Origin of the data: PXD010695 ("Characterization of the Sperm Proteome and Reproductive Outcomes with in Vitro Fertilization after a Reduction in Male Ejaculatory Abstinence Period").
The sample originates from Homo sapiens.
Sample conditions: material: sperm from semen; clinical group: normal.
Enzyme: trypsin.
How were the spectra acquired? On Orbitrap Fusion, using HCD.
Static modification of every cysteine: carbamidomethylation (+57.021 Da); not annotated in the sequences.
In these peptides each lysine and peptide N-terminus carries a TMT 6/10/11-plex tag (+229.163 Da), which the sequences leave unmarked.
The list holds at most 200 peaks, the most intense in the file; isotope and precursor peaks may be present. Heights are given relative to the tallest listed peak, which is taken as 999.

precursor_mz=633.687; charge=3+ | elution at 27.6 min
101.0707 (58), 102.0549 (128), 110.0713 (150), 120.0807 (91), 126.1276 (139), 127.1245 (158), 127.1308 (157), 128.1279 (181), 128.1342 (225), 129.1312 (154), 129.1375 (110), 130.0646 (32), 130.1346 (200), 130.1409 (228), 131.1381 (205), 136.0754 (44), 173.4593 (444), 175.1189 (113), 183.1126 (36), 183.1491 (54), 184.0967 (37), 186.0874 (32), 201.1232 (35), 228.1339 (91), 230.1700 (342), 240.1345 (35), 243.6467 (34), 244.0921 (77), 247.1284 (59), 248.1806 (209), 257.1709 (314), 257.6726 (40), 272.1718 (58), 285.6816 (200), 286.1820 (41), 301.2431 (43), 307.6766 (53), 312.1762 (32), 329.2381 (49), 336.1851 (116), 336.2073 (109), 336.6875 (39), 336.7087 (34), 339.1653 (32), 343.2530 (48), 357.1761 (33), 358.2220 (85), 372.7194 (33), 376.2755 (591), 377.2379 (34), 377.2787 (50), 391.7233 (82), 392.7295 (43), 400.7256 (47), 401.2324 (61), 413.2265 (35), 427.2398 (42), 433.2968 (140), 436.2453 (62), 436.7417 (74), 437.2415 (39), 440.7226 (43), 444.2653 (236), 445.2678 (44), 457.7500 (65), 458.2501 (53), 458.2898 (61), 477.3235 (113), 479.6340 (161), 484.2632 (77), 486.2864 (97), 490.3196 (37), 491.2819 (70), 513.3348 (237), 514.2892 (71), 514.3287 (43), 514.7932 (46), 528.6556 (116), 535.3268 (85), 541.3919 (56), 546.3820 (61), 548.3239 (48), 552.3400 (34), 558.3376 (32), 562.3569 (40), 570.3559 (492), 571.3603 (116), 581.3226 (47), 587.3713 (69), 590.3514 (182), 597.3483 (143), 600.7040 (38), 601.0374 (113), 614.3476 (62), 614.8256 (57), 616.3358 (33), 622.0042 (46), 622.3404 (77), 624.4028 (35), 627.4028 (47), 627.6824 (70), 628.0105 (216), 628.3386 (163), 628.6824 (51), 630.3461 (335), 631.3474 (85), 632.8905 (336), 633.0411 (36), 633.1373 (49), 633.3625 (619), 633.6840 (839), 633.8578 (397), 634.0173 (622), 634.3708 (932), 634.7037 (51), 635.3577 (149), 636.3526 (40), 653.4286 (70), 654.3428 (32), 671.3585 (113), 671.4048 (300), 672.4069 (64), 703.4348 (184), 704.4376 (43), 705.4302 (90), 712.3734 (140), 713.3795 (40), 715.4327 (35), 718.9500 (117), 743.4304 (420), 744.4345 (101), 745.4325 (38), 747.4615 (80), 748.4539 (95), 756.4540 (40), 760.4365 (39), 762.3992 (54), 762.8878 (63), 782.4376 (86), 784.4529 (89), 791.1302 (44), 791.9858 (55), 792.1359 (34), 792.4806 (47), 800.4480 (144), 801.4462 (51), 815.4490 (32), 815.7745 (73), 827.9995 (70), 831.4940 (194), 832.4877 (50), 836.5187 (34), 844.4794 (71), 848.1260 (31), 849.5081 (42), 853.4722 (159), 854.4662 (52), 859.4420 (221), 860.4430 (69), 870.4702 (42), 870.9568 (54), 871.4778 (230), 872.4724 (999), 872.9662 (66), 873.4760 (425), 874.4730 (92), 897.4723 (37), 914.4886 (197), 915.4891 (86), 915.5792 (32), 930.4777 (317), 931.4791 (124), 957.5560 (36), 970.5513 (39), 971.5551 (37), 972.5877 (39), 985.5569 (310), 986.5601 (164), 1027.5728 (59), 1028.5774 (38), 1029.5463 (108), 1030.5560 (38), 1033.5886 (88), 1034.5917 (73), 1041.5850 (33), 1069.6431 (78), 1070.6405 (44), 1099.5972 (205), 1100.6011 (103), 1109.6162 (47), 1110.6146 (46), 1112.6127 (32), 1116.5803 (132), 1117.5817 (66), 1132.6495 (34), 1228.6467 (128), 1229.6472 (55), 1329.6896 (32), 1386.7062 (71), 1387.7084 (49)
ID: VDWLELNETGHK
Estimated confidence: 0.99
Modified residues: only the fixed ones
Elemental formula: C80[13C]8H137N19[15N]2O25
Theoretical neutral mass: 1898.0304 Da
Matched intensity: 52%
Bond coverage: 11 of 11
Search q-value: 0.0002
Protein match: Intraflagellar transport protein 172 homolog (IFT172, Q9UG01)
Location: 488-499
Protein's organism: Homo sapiens
Measured neutral mass: 1898.039 Da
Residues the ladder does not order: none
Annotated peaks: 102.05: imm E; 110.07: imm H; 126.13: reporter ion; 127.12: reporter ion; 127.13: reporter ion; 128.13: reporter ion; 128.13: reporter ion; 129.13: reporter ion; 129.14: reporter ion; 130.13: reporter ion; 130.14: reporter ion; 131.14: reporter ion; 228.13: internal LN; 230.17: whole tag; 244.09: internal NE; 257.17: y(2)(2+); 257.67: y(2)(2+)+i; 285.68: y(3)(2+); 286.18: y(3)(2+)+i; 301.24: a(1); 329.24: b(1); 336.21: y(4)(2+); 336.71: y(4)(2+)+i; 339.17: internal ELN-H2O; 357.18: internal ELN; 376.28: y(1); 377.28: y(1)+i; 391.72: y(5)-H2O(2+); 400.73: y(5)(2+); 444.27: b(2); 445.27: b(2)+i; 457.75: y(6)(2+); 458.25: y(6)(2+)+i; 513.33: y(2); 514.29: y(7)(2+); 514.79: y(7)(2+)+i; 570.36: y(3); 571.36: y(3)+i; 627.68: precursor-H2O(3+); 628.01: precursor-NH3(3+); 630.35: b(3); 631.35: b(3)+i; 633.68: precursor(3+); 634.02: precursor(3+)+i; 635.36: y(9)(2+); 671.40: y(4); 672.41: y(4)+i; 715.43: a(4); 743.43: b(4); 744.43: b(4)+i; 745.43: b(4)+2i; 782.44: y(5)-H2O; 800.45: y(5); 801.45: y(5)+i; 844.48: a(5); 872.47: b(5); 873.48: b(5)+i; 874.47: b(5)+2i; 897.47: y(6)-NH3; 914.49: y(6); 915.49: y(6)+i; 957.56: a(6); 985.56: b(6); 986.56: b(6)+i; 1027.57: y(7); 1028.58: y(7)+i; 1099.60: b(7); 1100.60: b(7)+i; 1228.65: b(8); 1229.65: b(8)+i; 1329.69: b(9); 1386.71: b(10); 1387.71: b(10)+i